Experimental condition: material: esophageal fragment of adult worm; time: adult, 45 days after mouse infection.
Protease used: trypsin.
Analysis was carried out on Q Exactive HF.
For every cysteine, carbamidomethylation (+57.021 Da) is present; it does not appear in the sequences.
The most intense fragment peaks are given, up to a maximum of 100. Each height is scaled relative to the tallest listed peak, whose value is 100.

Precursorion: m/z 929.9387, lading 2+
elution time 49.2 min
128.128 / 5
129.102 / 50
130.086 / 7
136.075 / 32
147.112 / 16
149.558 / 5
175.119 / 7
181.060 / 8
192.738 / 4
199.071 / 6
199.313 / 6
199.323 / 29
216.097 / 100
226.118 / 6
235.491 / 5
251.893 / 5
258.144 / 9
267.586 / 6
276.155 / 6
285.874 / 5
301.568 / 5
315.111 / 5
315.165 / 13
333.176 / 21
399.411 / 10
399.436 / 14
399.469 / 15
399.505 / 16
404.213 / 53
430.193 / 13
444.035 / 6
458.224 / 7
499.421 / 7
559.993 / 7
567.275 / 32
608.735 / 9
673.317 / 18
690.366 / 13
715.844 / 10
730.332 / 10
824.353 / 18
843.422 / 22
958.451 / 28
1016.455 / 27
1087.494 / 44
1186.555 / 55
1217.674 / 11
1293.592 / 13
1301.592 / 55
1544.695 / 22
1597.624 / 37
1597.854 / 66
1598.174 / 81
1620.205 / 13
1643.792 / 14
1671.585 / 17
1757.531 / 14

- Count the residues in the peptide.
  The peptide is 16 residues long.

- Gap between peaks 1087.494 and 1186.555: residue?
  The interval measures 99.061 and matches valine (V), residue mass 99.068.

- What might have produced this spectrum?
  1) SQVDKDVEDLYYAGEK [0.99]

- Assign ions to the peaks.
  147.112 y1+; 276.155 y2+; 333.176 y3+; 404.213 y4+; 567.275 y5+; 730.332 y6+; 843.422 y7+; 958.451 y8+; 1087.494 y9+; 1186.555 y10+; 1301.592 y11+; 1544.695 y13+; 1643.792 y14+; 216.097 b2+; 315.165 b3+; 430.193 b4+; 673.317 b6+; 1016.455 b9+; 129.102 y1-H2O+; 130.086 y1-NH3+; 258.144 y2-H2O+; 199.071 b2-NH3+; 458.224 int VDKD; 136.075 Imm-Y

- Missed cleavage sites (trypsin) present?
  n = 1; after K5.

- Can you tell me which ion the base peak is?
  m/z 216.097 = b2+; the first 2 residues (SQ), charge 1+.